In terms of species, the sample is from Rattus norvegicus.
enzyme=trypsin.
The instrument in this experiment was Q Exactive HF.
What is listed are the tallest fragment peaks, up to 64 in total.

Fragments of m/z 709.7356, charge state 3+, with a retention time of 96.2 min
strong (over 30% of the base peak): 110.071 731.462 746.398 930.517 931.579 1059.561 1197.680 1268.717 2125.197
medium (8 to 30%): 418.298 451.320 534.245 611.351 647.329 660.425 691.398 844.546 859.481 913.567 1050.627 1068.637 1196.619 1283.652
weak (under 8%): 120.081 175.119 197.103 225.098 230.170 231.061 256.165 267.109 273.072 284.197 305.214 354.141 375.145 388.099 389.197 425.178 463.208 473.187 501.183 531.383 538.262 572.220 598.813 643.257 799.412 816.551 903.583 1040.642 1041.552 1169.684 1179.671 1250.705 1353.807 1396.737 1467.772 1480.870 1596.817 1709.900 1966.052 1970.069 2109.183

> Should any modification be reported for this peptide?
Yes. The peptide carries the following: a TMTpro tag on the N-terminus and carbamidomethylation on C15.

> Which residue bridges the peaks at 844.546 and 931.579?
The observed gap, 87.033, agrees with the residue mass of serine (S), 87.032.

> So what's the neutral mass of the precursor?
The value is 2126.185 Da, the product of (m/z − 1.00728) and 3.

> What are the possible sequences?
(tmtpro)-LIEALSHEAIVLAAC(cam)GR (very strong)

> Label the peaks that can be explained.
y1 = 175.119 | y4 = 463.208 | y5 = 534.245 | y6 = 647.329 | y7 = 746.398 | y8 = 859.481 | y9 = 930.517 | y10 = 1059.561 | y11 = 1196.619 | y11++ = 598.813 | y12 = 1283.652 | y13 = 1396.737 | y14 = 1467.772 | y15 = 1596.817 | y16 = 1709.900 | b1 = 418.298 | b2 = 531.383 | b3 = 660.425 | b4 = 731.462 | b5 = 844.546 | b6 = 931.579 | b7 = 1068.637 | b8 = 1197.680 | b9 = 1268.717 | b10++ = 691.398 | b11 = 1480.870 | y3-NH3 = 375.145 | y10-H2O = 1041.552 | b6-H2O = 913.567 | b7-H2O = 1050.627 | b8-H2O = 1179.671 | b9-H2O = 1250.705 | a5 = 816.551 | a6 = 903.583 | a7 = 1040.642 | a8 = 1169.684 | int. SH-CO = 197.103 | int. SH = 225.098 | int. LAA = 256.165 | int. HE = 267.109 | int. AIV = 284.197 | int. SHE = 354.141 | int. SHEA = 425.178 | Imm-H = 110.071 | whole tag = 305.214